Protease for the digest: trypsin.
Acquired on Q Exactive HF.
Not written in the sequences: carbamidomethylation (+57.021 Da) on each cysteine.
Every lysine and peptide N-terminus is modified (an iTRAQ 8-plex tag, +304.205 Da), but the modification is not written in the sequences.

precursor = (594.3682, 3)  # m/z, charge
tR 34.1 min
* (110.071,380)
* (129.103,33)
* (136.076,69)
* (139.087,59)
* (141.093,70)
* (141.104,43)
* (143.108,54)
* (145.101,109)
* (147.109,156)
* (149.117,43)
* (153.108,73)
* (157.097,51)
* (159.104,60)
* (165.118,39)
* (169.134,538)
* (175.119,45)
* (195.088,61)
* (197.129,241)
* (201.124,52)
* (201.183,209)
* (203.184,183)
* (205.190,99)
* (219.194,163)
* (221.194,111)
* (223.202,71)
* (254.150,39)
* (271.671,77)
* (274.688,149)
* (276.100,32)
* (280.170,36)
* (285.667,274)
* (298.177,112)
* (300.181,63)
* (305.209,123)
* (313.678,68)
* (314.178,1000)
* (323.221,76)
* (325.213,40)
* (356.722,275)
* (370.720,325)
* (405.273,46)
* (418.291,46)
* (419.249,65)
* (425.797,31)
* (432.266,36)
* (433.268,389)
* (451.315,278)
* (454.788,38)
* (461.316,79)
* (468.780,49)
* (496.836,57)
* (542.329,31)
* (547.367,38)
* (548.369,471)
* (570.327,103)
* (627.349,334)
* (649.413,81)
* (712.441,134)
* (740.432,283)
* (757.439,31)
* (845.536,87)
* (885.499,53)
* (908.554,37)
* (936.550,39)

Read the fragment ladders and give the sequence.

Precursor: m/z 594.3682; charge: 3+; neutral mass: 1780.083 Da.

Start at 19.018 (water plus a proton) and follow the y series from the C-terminus:
y1 451.315: +432.297 = K(+304.21)
y2 548.369: +97.054 = P
y3 649.413: +101.044 = T
y5 845.536: +196.123 = possibly P + V (order not shown)
The gap from the last y ion to the whole peptide (MH+) is 935.55, which corresponds to a gap of unknown composition

Series: b; read from: N-terminus; start: a proton (1.007):
b1 433.268: +432.261 = Q with the terminal +304.21
b2 570.327: +137.059 = H
b3 627.349: +57.022 = G
b4 740.432: +113.083 = L/I
b6 936.550: +196.118 = possibly P + V (order not shown)

These steps get as far as QHGL[196.118 Da][196.123 Da]TPK, leaving the gaps open. L is written for L/I.

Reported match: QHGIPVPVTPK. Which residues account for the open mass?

PV accounts for the 196.118 gap (calc. 196.121).
PV accounts for the 196.123 gap (calc. 196.121).
Whole peptide: calculated 1780.082 Da, measured 1780.083.

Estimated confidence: secure, 99%
Peak assignments:
314.178 b3++
169.134 internal PV-CO
548.369 y2
433.268 b1
110.071 immonium H
627.349 b3
370.720 b4++
740.432 b4
451.315 y1
285.667 b2++
197.129 internal PV
274.688 y2++
712.441 a4
305.209 whole tag
298.177 internal PVT
570.327 b2
845.536 y5
649.413 y3
419.249 b5++
195.088 internal HG
201.124 internal VT
468.780 b6++
405.273 a1
325.213 y3++
936.550 b6
908.554 a6
542.329 a2